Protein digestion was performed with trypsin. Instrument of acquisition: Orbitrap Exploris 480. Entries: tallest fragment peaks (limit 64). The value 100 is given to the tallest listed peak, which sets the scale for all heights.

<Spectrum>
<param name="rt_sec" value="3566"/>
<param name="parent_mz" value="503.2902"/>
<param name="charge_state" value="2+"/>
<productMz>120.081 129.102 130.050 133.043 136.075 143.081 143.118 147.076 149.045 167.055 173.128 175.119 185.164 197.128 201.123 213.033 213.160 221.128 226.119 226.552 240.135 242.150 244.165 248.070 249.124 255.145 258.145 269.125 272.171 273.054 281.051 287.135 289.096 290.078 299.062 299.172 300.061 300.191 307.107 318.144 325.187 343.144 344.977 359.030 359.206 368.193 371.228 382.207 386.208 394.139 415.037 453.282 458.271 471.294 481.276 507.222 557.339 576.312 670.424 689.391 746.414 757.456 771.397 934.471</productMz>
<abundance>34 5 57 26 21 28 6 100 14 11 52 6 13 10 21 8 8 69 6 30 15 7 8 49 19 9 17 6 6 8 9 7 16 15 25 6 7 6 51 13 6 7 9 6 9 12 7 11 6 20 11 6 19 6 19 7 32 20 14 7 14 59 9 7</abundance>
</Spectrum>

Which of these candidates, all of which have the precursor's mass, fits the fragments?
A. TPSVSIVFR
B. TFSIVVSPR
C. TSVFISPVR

(B)

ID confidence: very high
Annotated peaks:
120.081 → immonium F
175.119 → y1+
221.128 → a2+
249.124 → b2+
255.145 → y2-NH3+
272.171 → y2+
300.191 → internal-SIV
318.144 → b3-H2O+
359.206 → y3+
458.271 → y4+
557.339 → y5+
670.424 → y6+
757.456 → y7+